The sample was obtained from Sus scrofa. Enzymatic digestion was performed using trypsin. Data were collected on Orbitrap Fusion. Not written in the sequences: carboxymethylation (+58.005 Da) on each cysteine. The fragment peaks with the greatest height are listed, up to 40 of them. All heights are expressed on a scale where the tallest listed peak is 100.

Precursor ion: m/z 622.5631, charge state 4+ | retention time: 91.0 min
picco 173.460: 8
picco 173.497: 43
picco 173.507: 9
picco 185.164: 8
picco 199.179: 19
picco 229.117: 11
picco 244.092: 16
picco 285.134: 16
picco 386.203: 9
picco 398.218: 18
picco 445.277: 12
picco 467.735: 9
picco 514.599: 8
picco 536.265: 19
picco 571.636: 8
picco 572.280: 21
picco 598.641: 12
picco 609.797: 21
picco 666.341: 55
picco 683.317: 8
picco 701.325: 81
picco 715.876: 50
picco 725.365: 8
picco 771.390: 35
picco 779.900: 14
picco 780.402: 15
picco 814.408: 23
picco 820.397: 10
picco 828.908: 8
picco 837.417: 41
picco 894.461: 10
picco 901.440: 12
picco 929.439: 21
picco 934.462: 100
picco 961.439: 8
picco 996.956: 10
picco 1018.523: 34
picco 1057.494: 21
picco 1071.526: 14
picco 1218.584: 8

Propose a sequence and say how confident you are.
KQEWEIDQVLFHPNYDLNAK
Confidence in the match: confident
Other contenders: none

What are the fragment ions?
int ID 229.117
int DQ 244.092
int FH 285.134
b3 386.203
int LFH 398.218
y4 445.277
y8++ 467.735
y9++ 536.265
b4 572.280
y10++ 609.797
y11++ 666.341
b5-H2O 683.317
b5 701.325
y12++ 715.876
y13-NH3++ 771.390
y13++ 779.900
y13++ isotope 780.402
b6 814.408
y14-NH3++ 828.908
y7 837.417
a7 901.440
b7 929.439
y8 934.462
b8 1057.494
y9 1071.526
y10 1218.584